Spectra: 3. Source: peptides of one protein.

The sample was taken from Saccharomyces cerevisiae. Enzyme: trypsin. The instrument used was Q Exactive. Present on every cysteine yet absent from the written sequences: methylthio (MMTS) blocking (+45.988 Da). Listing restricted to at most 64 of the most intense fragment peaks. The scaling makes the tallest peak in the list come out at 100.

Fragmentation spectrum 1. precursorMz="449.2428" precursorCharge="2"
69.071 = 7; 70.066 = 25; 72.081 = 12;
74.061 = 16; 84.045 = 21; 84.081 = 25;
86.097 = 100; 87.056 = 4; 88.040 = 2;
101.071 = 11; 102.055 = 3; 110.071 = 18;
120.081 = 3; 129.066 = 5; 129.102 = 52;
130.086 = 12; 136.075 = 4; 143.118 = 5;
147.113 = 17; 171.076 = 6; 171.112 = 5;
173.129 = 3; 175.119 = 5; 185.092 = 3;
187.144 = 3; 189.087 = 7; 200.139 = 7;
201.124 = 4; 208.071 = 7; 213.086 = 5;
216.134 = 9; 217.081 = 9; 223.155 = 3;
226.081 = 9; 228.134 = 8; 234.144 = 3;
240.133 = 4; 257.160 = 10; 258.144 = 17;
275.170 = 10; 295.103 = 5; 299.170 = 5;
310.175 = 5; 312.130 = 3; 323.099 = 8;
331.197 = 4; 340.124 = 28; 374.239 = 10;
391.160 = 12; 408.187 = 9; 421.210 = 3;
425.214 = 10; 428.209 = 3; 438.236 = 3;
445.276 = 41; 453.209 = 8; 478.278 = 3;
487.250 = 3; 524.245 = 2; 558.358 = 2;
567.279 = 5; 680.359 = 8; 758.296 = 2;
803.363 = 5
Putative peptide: [Gln->pyro-Glu]-QNNIAVQK
Probability correct: 0.99
Peak annotations:
- V immonium, 72.08
- a1, 84.05
- K-NH3 immonium, 84.08
- L/I immonium, 86.10
- N immonium, 87.06
- Q immonium, 101.07
- y1-H2O, 129.10
- y1-NH3, 130.09
- int AV-CO, 143.12
- y1, 147.11
- int AV, 171.11
- int NI-CO, 200.14
- b2-H2O, 208.07
- b2, 226.08
- int NI, 228.13
- y2-H2O, 257.16
- y2-NH3, 258.14
- y2, 275.17
- int NIA, 299.17
- a3, 312.13
- b3-NH3, 323.10
- b3, 340.12
- y3, 374.24
- a4, 425.21
- y4, 445.28
- b4, 453.21
- b5, 524.25
- y5, 558.36

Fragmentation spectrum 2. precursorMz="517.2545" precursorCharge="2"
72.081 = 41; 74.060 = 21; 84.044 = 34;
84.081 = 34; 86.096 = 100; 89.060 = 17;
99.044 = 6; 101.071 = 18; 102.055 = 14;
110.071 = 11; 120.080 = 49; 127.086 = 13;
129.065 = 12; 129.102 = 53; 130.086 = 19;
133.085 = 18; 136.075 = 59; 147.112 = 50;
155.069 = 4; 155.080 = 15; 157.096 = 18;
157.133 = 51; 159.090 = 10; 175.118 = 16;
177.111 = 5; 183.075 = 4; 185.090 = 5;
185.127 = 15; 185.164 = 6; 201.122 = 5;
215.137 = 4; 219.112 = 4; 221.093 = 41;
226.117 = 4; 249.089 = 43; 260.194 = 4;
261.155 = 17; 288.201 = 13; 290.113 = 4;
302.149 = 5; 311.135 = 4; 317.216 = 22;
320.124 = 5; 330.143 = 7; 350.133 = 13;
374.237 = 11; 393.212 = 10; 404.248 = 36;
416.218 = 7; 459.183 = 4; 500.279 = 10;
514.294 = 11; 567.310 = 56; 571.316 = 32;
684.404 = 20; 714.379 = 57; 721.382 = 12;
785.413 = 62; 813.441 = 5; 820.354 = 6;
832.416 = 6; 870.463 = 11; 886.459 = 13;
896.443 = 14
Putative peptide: M[Oxidation]TAFYSGIK
Probability correct: 0.99
Peak annotations:
- T immonium, 74.06
- K-NH3 immonium, 84.08
- L/I immonium, 86.10
- F immonium, 120.08
- y1-H2O, 129.10
- y1-NH3, 130.09
- Y immonium, 136.08
- y1, 147.11
- b2-CH4SO, 185.09
- int AF, 219.11
- a2, 221.09
- b2, 249.09
- y2, 260.19
- int FY, 311.14
- y3, 317.22
- b3, 320.12
- y7 2+, 393.21
- y4, 404.25
- y5, 567.31
- y6, 714.38
- y7, 785.41
- y8, 886.46

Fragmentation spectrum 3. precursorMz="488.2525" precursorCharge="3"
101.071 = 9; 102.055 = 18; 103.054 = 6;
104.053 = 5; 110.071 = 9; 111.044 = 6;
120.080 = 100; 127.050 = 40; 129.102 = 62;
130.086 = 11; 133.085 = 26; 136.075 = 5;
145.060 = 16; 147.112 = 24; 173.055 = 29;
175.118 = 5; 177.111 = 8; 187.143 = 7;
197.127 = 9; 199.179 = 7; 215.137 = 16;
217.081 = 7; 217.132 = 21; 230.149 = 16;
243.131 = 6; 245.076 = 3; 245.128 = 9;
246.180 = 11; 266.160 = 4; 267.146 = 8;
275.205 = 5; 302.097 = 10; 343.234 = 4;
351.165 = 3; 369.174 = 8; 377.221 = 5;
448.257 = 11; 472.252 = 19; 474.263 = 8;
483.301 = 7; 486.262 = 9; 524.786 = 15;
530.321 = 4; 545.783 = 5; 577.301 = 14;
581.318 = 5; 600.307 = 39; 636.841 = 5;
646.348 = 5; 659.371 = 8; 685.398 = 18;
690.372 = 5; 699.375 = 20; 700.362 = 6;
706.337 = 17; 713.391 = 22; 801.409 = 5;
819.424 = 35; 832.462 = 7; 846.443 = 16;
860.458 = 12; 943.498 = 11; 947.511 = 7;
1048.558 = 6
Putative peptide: GDEITKLEEAMVK
Probability correct: 0.99
Peak annotations:
- E immonium, 102.06
- M immonium, 104.05
- y1-H2O, 129.10
- y1-NH3, 130.09
- a2, 145.06
- y1, 147.11
- b2, 173.06
- y2, 246.18
- b3, 302.10
- int ITK, 343.23
- y3, 377.22
- y4, 448.26
- y8 2+, 474.26
- y9 2+, 524.79
- y5, 577.30
- y11-H2O 2+, 636.84
- y6, 706.34
- y7-H2O, 801.41
- y7, 819.42
- y8, 947.51
- y9, 1048.56

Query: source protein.
Eukaryotic translation initiation factor 3 subunit C (NIP1, P32497).

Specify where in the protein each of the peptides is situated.
QNNIAVQK (493-500), MTAFYSGIK (633-641), GDEITKLEEAMVK (781-793).

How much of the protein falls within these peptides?
30 out of 812 residues (4%).